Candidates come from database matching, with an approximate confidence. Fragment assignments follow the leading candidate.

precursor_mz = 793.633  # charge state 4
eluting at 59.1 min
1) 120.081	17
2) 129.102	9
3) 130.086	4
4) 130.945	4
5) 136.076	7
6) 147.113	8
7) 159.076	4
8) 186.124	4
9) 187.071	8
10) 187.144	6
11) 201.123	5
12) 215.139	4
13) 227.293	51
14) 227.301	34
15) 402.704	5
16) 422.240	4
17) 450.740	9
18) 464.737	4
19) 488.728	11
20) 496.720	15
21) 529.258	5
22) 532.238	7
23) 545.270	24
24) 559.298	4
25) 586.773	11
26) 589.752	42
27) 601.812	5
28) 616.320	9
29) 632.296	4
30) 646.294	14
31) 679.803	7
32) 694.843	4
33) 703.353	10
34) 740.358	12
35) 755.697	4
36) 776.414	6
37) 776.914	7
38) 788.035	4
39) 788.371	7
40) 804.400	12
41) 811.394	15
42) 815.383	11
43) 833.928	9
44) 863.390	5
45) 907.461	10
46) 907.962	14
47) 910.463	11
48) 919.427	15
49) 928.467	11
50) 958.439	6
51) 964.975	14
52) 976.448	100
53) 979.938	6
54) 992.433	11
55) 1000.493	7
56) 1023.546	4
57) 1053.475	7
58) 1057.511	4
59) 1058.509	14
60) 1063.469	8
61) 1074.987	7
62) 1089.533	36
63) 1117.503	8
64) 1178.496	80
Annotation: y1+ 147.113, y7+ 740.358, y8+ 811.394, y9+ 910.463, y10+ 1023.546, y15++ 776.414, y16++ 833.928, y17++ 907.461, y18++ 964.975, y19++ 1000.493, b8+ 815.383, b9+ 928.467, b9++ 464.737, b10+ 1057.511, b10++ 529.258, b11++ 586.773, b13++ 679.803, b20++ 1074.987, y1-H2O+ 129.102, y1-NH3+ 130.086, y2-H2O+ 186.124, imm(F) 120.081, imm(Y) 136.076, y15++ isotope 776.914, y17++ isotope 907.962
Possible identities:
1. FGAFHSPALEDADFDGKPM(ox)VLVAGQYSTGK, 90%
Modifications: oxidation on M19
Molecular formula: C143H211N35O45S
Theoretical neutral mass: 3170.5019 Da
Explained intensity: 26%
Protein match: EH domain-containing protein 2 (EHD2, Q9NZN4)
Residues: 42-71
Order taken from the database: F1-A8, G16-V20, G24-G29

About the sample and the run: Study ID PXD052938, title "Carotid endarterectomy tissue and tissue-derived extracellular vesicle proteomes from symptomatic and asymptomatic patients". The sample material stems from Homo sapiens. Cleavage enzyme: trypsin. Note that the data were acquired on Orbitrap Exploris 480 with HCD fragmentation.